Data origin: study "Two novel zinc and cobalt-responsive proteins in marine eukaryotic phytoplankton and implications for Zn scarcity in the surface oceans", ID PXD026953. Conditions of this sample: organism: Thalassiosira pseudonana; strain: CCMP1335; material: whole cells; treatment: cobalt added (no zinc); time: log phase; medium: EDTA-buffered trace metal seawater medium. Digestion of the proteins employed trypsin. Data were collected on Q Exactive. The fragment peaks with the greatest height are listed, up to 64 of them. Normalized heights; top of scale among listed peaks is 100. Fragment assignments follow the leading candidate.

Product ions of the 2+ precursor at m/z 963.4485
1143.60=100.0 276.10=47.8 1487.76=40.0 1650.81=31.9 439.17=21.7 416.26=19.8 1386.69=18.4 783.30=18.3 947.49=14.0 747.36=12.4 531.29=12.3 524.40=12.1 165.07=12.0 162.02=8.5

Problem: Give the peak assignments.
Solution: y3 (416.26); y4 (531.29); y6 (747.36); y8 (947.49); y10 (1143.60); y12 (1386.69); y13 (1487.76); y14 (1650.81); b2 (276.10); b3 (439.17); b6 (783.30)

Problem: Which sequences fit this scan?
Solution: M(+15.99)QYTNEPVSITDDQLR - 99%

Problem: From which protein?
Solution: Peptidase A1 domain-containing protein (THAPSDRAFT_22305, B8BZK8, Thalassiosira pseudonana), residues 528 to 543.